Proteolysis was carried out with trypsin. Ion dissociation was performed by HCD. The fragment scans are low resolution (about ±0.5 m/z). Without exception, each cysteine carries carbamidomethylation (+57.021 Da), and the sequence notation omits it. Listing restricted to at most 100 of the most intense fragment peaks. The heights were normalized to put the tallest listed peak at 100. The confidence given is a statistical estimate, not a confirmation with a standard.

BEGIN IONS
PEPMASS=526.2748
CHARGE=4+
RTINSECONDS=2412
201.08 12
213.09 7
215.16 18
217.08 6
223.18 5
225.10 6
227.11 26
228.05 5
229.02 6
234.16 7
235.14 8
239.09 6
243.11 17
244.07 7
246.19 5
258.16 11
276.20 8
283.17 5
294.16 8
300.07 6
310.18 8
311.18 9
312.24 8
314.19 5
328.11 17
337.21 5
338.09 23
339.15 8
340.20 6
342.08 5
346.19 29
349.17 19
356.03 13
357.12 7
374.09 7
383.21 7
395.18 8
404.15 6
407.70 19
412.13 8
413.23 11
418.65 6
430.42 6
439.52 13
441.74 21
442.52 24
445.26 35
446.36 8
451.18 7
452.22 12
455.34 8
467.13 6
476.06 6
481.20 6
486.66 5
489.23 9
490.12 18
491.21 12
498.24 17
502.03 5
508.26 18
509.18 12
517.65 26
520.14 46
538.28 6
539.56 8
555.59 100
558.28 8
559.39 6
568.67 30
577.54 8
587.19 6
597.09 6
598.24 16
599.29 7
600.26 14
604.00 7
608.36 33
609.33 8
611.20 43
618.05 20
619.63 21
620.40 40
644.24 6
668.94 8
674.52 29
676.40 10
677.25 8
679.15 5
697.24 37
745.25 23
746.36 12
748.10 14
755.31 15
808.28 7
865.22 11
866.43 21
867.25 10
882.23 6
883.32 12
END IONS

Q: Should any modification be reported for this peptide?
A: Modifications to report: none.

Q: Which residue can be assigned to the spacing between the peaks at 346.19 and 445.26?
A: Difference 99.07, in line with valine (V) (residue mass 99.07).

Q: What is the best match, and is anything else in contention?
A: GVTLSGPHRDDVLFYVNGR
Est. probability: 0.99
Also possible: nothing close

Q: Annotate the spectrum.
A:
215.16	y2-NH3
258.16	b3
346.19	y3
445.26	y4
446.36	y4 M+1
568.67	b11++
608.36	y5
609.33	y5 M+1
618.05	b12++
674.52	b13++
748.10	b14++
755.31	y6
866.43	y15++

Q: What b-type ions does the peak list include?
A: b3, b11, b12, b13 and b14.

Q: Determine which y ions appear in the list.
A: y3, y4, y5, y6 and y15.

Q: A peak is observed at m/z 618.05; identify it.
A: For m/z 618.05, the assignment is b12++: the first 12 residues (GVTLSGPHRDDV), charge 2+.

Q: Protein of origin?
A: DNA replication and repair protein RecF (recF, P05651), residues 259 to 277.